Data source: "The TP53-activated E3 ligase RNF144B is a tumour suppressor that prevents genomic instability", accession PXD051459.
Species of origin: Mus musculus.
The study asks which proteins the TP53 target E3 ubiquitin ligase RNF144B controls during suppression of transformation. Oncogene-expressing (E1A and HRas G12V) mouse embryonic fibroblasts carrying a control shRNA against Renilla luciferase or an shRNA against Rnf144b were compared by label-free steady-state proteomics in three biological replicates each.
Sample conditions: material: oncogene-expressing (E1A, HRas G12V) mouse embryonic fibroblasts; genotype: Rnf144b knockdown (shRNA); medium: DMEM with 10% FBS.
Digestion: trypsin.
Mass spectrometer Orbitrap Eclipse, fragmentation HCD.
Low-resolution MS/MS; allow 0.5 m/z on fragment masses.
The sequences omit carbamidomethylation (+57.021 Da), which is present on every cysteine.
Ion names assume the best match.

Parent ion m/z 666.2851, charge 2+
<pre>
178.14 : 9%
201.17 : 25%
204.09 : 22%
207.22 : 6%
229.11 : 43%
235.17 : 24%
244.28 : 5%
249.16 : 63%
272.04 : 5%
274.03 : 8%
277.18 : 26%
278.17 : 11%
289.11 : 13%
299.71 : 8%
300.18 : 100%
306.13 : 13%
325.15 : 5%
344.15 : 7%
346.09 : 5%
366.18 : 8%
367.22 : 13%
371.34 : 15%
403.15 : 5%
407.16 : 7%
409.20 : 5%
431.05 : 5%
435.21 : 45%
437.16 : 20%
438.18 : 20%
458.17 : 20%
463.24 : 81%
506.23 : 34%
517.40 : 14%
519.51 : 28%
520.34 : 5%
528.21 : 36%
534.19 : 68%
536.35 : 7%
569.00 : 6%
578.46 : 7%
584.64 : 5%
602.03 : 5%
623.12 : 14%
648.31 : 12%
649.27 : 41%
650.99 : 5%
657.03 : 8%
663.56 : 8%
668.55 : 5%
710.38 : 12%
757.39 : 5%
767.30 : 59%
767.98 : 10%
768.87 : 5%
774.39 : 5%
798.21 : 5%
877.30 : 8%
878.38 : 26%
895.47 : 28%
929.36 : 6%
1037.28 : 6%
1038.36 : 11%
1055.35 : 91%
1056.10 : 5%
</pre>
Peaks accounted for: {"a2": 249.16, "b2": 277.18, "y2": 278.17, "y3": 407.16, "a3": 409.20, "b3": 437.16, "y9 2+": 528.21, "y4": 536.35, "y10 2+": 584.64, "y5": 623.12, "y6": 710.38, "y7": 767.30, "y8-H2O": 877.30, "y8-NH3": 878.38, "y8": 895.47, "y9-NH3": 1038.36, "y9": 1055.35}
Best match: YLCQGSSEEMK 99%
PTMs: only the fixed ones
Molecular formula: C54H86N14O21S2
Theoretical neutral mass: 1330.5533 Da
Explained intensity: 35%
Backbone bonds with an ion: 9 of 10
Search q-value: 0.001
Protein match: Cullin-7 (Cul7, Q8VE73)